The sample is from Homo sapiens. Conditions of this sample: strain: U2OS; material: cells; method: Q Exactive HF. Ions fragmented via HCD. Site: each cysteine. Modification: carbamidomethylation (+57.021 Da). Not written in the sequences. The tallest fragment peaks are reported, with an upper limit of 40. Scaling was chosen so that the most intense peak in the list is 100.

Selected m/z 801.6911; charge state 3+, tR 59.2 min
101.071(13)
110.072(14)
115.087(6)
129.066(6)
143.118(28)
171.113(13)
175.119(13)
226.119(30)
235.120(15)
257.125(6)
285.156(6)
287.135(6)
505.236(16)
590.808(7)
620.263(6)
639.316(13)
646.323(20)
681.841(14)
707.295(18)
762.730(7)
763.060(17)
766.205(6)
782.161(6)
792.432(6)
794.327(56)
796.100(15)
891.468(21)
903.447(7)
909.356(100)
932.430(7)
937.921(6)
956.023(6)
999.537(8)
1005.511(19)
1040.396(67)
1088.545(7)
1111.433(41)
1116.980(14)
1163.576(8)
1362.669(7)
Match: GINADGHLINTGQAMDSSDNSER as its M+1 isotope - 0.90
Mods: none
Elemental formula: C94H152N32O40S
Theoretical neutral mass: 2401.0564 Da
Protein's organism: Homo sapiens
Neutral mass: 2402.051 Da (M+1 peak)
Explained peaks: 101.071 is Q immonium; 110.072 is H immonium; 143.118 is a(2); 171.113 is b(2); 175.119 is y(1); 257.125 is internal GQA; 285.156 is b(3); 287.135 is y(2)-NH3; 505.236 is y(4); 620.263 is y(5); 646.323 is b(13)^2; 681.841 is b(14)^2; 707.295 is y(6); 794.327 is y(7); 891.468 is b(9); 909.356 is y(8); 937.921 is y(17)^2; 1005.511 is b(10); 1040.396 is y(9); 1088.545 is b(11)-H2O; 1111.433 is y(10); 1163.576 is b(12); 1362.669 is b(14)